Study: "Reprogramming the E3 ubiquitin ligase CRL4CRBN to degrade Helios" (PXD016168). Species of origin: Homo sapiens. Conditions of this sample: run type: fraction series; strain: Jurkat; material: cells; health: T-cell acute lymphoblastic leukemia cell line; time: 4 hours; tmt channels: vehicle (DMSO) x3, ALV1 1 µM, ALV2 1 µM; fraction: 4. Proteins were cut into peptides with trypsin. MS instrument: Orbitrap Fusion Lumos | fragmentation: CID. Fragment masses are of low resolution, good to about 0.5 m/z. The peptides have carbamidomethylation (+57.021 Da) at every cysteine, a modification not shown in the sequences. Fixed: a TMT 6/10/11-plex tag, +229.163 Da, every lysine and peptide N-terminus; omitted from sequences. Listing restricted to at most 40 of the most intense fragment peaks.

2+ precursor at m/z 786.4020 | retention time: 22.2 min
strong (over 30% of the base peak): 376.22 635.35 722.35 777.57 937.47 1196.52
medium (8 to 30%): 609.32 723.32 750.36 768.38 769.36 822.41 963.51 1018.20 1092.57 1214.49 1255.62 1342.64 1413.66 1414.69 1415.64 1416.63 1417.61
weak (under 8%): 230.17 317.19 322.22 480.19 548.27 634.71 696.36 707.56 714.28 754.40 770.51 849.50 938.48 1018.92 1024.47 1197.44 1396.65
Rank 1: SYENVDSGDK, confident
Elemental formula: C61[13C]8H108N14[15N]2O25 | Precursor mass error: +0.9 ppm | Matched intensity: 66% | Cleavages seen: 8 of 9 | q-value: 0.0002 | From protein: Serine/threonine-protein kinase LATS1 (LATS1, O95835) | Protein's organism: Homo sapiens | Order not fixed by the main ion series: G8-D9
Fragment matches:
ion	m/z
b6+	937.47
y4+	635.35
b9+	1196.52
y1+	376.22
p-H2O++	777.57
y7+	963.51
b3+	609.32
y5+	750.36
b4+	723.32
b5+	822.41
y9+	1255.62
y8+	1092.57
b9+ iso1	1197.44
b2+	480.19
y6+	849.50
y3+	548.27
b1+	317.19
b7+	1024.47
b6+ iso1	938.48